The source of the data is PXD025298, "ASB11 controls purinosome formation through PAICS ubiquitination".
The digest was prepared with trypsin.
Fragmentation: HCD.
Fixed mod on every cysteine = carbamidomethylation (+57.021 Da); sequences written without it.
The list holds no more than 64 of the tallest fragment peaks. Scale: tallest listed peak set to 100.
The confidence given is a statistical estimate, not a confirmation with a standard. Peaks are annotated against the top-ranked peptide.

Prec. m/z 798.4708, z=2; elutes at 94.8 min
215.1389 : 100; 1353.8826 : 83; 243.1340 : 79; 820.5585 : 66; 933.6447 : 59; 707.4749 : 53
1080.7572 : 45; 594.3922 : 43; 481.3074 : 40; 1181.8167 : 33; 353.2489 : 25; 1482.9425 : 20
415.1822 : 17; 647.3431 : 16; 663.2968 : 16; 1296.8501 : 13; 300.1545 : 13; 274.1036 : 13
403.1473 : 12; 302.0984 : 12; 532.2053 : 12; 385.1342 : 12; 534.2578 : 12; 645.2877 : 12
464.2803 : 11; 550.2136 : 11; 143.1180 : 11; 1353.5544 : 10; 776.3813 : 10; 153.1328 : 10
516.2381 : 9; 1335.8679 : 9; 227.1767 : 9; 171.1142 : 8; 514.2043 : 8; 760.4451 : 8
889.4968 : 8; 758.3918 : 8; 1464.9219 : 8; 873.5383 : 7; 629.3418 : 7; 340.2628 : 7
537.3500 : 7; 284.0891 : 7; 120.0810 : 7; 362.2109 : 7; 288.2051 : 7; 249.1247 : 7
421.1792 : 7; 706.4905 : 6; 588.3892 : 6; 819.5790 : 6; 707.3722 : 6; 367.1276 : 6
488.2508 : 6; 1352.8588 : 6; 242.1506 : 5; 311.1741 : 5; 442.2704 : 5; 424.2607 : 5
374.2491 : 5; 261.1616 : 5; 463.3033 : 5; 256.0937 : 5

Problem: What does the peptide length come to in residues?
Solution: Its length is 14 residues.

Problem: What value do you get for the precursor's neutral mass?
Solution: The expression (m/z − 1.00728) × 2 evaluates to 1594.927 Da.

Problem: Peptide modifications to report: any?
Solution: Yes, a heavy SILAC label on K14.

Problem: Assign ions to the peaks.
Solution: y1 +K(+6) at 153.1328, y3 +SL at 353.2489, y4 +Q at 481.3074, y5 +I at 594.3922, y6 +L at 707.4749, y7 +L at 820.5585, y8 +L at 933.6447, b2 +LE at 243.1340, b3 +G at 300.1545, b4 +D at 415.1822, b6 +TF at 663.2968, b7 +L at 776.3813, y4-H2O at 463.3033, y4-NH3 at 464.2803, b6-H2O at 645.2877, a2 at 215.1389, LL internal at 227.1767, IQ internal at 242.1506, TF internal at 249.1247, GDT-H2O internal at 256.0937, FL internal at 261.1616, GDT internal at 274.1036, EGD-H2O internal at 284.0891, EGD internal at 302.0984, LLL internal at 340.2628, TFL internal at 362.2109, FLL internal at 374.2491, EGDT internal at 403.1473, LIQS internal at 442.2704, F immonium at 120.0810

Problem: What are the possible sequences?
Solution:
1. LEGDTFLLLIQSLK(+6) (very high, 99%)

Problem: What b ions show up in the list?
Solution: b2, b3, b4, b6 and b7.

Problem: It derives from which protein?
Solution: Sperm-associated antigen 1 (SPAG1, Q07617), residues 845 to 858.